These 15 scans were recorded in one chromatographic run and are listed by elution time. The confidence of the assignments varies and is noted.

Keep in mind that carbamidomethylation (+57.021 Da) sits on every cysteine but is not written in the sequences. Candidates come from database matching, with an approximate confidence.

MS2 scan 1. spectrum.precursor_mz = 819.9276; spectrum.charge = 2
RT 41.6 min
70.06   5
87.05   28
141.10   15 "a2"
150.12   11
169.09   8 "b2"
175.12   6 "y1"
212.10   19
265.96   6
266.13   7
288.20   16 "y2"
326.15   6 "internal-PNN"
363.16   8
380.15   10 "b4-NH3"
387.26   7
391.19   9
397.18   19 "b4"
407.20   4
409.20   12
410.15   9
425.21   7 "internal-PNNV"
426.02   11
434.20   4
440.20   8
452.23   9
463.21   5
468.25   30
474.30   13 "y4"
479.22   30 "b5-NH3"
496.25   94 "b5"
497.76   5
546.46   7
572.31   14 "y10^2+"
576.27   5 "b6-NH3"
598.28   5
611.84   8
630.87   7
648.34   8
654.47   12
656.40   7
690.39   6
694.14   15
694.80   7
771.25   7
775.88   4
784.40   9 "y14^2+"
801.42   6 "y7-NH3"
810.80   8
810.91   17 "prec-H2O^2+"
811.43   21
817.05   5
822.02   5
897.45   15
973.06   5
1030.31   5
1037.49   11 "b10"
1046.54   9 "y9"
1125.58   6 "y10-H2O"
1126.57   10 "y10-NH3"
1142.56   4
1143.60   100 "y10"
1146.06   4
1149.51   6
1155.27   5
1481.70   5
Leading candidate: APNNVPVEESQSVIR
ID confidence: 99%

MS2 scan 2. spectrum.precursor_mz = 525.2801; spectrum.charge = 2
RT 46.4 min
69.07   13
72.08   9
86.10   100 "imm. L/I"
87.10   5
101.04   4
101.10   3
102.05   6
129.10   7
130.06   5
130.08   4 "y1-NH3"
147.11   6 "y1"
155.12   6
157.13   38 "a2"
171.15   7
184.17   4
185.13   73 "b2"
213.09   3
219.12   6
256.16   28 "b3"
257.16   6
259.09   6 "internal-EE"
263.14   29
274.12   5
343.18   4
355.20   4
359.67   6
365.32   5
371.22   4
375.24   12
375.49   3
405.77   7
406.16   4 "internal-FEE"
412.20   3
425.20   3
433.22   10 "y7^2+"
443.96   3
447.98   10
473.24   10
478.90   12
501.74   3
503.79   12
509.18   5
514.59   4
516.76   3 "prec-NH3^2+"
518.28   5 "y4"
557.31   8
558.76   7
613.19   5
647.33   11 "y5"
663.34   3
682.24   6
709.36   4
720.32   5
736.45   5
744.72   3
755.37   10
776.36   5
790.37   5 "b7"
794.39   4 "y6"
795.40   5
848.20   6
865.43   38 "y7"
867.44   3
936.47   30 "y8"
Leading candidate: IAAFEEELK
ID confidence: 99%

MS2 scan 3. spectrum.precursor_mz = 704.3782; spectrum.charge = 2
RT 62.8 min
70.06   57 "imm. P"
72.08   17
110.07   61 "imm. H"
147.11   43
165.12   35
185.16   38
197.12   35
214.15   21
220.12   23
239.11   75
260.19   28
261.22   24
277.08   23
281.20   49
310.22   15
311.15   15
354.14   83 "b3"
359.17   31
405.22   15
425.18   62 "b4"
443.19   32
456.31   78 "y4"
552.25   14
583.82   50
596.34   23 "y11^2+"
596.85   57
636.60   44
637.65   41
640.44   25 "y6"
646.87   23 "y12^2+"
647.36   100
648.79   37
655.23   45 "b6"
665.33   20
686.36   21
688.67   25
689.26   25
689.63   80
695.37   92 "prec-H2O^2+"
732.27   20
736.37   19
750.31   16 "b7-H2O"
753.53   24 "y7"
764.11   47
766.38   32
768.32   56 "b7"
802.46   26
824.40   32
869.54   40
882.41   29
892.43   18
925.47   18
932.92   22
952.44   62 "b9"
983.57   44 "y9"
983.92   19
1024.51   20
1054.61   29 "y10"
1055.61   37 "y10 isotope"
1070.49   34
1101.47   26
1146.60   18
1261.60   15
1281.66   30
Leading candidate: DTHADDLLAPVLK
ID confidence: 99%

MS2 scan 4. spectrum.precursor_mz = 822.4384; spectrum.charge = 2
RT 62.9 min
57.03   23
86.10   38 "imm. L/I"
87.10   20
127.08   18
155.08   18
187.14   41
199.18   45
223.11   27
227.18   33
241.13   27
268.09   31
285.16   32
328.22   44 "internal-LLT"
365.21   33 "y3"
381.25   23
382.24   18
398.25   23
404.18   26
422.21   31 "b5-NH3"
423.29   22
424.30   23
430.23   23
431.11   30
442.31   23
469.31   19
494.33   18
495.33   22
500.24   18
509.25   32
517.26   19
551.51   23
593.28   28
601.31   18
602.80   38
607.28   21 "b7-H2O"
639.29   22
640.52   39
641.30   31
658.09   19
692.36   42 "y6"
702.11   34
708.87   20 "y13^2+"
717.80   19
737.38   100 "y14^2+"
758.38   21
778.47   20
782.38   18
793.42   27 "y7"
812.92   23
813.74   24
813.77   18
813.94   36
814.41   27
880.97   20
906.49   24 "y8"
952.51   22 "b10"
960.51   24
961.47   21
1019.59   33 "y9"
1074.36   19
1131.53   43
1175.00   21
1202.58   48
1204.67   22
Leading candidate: AVGPNGELLTPTEAFK
ID confidence: 90%

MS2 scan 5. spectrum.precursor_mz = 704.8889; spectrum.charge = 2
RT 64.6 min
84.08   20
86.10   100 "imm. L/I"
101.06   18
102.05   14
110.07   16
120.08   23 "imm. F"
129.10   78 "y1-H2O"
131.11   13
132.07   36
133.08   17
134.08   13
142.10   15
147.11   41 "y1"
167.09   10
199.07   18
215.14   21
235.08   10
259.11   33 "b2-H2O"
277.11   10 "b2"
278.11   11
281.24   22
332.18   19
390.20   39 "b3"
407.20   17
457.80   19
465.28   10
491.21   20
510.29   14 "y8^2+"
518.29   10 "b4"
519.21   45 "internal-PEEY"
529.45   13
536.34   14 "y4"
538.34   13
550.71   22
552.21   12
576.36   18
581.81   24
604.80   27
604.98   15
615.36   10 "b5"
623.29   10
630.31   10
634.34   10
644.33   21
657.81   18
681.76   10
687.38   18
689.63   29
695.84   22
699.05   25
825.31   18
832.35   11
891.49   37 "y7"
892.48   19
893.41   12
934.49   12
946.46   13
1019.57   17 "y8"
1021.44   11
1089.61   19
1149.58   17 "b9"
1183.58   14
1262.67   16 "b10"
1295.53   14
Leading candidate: FELKPEEYILK
ID confidence: 99%

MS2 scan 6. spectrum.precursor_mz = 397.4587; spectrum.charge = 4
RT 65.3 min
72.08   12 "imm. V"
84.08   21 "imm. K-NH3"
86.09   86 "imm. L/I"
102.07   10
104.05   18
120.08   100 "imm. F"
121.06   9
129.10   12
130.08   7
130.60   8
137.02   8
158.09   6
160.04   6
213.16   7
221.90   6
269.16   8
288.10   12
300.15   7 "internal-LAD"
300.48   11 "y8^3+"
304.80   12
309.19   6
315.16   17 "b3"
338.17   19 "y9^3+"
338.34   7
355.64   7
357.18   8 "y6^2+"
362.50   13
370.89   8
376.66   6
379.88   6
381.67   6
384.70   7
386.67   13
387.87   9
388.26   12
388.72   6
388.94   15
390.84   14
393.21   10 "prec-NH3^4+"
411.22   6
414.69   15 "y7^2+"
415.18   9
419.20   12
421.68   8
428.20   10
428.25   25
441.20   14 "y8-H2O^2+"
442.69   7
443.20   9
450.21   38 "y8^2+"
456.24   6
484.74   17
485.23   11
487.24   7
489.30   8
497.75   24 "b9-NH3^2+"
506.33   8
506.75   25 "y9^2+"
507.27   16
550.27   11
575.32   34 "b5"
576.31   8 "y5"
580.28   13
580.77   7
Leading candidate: VTNFILADHVSKEN
ID confidence: 80%
Other candidates: anything else, probability 20%

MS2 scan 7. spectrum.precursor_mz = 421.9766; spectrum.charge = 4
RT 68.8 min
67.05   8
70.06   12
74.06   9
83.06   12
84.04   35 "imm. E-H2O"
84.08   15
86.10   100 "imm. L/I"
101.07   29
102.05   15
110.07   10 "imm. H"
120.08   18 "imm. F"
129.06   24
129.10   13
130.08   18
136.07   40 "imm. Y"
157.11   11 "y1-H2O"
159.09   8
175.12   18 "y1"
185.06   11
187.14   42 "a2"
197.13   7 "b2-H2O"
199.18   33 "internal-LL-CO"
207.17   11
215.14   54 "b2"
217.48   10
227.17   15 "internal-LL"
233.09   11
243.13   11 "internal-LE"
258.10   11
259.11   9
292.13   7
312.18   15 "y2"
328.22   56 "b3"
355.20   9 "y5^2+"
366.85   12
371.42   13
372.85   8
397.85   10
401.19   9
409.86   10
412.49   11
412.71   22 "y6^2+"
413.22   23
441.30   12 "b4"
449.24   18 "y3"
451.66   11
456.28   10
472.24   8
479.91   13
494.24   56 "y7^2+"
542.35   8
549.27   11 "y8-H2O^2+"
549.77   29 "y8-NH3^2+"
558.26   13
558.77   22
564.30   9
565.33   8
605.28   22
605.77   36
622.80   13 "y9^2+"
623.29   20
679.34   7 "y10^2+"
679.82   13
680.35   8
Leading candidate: TLLLEQYDFLHHR
ID confidence: 99%

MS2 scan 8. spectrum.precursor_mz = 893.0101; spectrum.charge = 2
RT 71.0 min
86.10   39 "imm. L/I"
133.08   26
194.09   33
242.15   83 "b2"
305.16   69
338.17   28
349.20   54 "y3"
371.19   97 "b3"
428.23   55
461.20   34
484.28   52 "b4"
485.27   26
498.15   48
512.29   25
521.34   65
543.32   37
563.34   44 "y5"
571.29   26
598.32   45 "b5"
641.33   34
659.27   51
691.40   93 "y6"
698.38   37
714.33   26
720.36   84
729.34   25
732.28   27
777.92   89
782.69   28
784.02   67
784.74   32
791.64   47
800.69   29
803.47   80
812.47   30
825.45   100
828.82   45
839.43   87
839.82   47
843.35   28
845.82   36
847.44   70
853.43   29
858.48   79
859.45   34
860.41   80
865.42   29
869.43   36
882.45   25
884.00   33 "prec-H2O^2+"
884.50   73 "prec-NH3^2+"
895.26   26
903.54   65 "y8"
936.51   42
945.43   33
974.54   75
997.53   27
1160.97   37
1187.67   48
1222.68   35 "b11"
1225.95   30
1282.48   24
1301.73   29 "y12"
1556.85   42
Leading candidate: LQELNNAVLVQTLTTK
ID confidence: 99%

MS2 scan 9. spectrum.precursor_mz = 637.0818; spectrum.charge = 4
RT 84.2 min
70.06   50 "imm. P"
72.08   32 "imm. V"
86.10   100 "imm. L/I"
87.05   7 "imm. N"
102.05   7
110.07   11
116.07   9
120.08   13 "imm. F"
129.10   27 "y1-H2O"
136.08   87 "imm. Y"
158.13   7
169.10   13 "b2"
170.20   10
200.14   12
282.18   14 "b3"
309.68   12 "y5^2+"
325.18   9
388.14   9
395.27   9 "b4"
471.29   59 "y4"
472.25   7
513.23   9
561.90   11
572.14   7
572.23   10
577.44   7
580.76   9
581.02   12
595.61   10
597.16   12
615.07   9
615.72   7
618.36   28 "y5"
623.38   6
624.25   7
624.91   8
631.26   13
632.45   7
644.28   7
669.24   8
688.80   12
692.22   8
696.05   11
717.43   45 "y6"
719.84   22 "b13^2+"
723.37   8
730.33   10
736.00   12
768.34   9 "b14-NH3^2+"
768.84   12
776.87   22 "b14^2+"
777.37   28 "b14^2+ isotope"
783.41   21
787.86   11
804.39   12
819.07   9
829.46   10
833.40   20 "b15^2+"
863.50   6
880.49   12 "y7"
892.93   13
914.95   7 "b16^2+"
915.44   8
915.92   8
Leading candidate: APLIDNPDFKDDPNLYVFPNLK
ID confidence: 90%

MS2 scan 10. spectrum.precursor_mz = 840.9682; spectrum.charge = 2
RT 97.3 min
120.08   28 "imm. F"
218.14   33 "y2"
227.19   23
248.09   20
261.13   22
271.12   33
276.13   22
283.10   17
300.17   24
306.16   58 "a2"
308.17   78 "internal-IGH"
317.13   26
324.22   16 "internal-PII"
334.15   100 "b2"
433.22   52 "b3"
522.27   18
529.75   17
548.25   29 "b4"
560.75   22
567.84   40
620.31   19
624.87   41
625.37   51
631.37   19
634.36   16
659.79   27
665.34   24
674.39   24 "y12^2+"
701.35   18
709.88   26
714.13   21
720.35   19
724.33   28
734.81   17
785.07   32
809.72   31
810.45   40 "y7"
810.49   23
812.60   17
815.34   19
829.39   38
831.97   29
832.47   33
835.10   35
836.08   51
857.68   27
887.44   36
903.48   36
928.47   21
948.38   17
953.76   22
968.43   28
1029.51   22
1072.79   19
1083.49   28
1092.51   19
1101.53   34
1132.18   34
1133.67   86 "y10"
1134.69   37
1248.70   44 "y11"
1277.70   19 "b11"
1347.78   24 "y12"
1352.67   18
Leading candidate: WFVDPIIGHLVWAK
ID confidence: 90%

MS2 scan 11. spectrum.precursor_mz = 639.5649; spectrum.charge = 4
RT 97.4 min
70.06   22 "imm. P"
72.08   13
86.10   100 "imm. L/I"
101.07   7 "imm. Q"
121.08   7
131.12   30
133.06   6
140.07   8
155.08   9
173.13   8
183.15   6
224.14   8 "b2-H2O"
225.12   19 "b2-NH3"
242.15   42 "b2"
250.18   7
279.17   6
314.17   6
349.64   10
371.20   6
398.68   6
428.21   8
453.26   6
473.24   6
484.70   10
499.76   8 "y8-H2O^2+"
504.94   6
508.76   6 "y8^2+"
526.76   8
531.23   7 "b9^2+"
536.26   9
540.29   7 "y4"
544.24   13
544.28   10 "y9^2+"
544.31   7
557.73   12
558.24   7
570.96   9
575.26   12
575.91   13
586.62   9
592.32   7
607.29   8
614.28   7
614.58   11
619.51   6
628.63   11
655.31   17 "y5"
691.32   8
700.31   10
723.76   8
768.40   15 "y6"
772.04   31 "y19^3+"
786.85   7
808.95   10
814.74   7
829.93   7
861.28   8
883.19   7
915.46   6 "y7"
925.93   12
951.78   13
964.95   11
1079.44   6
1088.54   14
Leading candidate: LQPGYDHSYFFIATFIDDHIR
ID confidence: 90%

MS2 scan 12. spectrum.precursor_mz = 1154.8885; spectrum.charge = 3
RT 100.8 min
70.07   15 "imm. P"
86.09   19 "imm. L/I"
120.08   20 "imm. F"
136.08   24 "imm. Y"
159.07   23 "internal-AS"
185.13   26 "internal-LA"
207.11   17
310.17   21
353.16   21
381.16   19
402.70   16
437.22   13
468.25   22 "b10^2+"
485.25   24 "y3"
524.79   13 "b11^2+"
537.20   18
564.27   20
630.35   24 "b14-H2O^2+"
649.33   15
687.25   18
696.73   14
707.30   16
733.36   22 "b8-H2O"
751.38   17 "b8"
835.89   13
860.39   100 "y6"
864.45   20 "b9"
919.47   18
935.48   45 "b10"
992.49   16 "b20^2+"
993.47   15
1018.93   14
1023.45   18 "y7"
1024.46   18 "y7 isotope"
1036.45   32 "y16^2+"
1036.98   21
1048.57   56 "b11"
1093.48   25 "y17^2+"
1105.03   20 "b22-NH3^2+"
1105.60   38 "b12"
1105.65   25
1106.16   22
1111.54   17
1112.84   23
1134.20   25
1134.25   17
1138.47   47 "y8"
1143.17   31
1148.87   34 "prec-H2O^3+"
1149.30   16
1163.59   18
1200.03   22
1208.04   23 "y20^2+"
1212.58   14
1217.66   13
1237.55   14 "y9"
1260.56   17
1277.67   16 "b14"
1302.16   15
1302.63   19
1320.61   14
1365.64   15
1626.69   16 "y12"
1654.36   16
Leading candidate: GGHEVASILAIGTANPSNFFNQVDYPDYYFR
ID confidence: 90%

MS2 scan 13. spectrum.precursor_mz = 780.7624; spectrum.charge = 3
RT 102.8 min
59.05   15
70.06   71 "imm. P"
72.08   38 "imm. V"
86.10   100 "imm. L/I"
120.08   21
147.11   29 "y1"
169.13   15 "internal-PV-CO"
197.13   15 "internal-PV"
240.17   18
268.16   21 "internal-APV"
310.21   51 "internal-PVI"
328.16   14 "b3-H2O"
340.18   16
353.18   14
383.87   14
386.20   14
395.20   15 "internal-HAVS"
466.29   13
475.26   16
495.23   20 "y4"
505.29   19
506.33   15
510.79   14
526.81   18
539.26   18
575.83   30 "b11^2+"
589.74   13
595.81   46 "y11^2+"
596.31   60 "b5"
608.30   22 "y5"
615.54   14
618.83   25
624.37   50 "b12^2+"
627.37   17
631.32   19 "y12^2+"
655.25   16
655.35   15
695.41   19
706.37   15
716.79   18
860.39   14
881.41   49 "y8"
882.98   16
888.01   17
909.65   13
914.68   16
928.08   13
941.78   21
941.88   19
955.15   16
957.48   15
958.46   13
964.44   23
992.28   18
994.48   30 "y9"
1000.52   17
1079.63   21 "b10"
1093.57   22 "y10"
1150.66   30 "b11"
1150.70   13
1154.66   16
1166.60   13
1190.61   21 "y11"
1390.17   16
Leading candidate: MTILHAVSLLAPVIGSEITCSK
ID confidence: 90%

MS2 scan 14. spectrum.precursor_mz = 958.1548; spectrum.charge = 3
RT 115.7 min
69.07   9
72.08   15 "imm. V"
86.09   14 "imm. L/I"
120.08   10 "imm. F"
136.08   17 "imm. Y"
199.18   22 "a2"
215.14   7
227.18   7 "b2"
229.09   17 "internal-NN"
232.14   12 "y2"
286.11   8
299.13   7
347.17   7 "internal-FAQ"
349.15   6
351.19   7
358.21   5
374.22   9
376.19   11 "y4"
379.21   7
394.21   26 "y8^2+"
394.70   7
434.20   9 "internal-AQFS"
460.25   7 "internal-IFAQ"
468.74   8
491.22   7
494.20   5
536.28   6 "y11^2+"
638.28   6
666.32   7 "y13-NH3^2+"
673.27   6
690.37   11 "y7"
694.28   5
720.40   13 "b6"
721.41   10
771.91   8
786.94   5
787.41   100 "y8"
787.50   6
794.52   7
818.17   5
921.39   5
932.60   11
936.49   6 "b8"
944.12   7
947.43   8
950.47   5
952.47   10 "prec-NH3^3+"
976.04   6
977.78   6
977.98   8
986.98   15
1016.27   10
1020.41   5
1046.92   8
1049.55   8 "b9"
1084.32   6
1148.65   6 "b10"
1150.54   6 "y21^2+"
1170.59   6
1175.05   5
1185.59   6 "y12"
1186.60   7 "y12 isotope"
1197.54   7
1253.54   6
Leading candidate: LIFAQFSELVNDFYNNGLPSNLSGGR
ID confidence: 90%

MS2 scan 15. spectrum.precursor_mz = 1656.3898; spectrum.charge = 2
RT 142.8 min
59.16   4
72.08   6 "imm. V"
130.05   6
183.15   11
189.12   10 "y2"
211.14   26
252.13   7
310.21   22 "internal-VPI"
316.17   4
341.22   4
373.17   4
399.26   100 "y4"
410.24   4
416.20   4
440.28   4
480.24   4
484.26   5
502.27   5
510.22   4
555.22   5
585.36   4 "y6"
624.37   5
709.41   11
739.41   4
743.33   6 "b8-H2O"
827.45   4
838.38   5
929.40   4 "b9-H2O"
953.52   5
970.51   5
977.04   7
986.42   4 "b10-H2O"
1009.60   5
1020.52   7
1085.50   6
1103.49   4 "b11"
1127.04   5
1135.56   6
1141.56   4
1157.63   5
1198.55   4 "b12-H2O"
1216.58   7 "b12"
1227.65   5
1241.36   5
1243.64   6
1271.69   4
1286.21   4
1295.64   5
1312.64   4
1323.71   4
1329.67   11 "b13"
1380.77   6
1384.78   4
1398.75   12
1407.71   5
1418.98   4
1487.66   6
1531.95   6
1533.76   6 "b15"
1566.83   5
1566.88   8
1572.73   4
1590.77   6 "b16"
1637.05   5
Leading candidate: STTGDGLEWGVLLGFGPGLTVETVVLQSVPIVA
ID confidence: 90%

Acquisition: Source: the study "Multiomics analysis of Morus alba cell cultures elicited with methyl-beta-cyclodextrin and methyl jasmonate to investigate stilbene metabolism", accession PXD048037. In terms of species, the sample is from Morus alba. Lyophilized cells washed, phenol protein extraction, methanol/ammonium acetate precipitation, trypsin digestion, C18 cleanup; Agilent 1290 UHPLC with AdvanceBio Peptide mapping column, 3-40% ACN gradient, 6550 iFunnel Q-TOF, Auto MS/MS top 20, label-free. Digestion was done with trypsin. Fragmentation by CID; spectra measured on 6550 iFunnel Q-TOF LC/MS.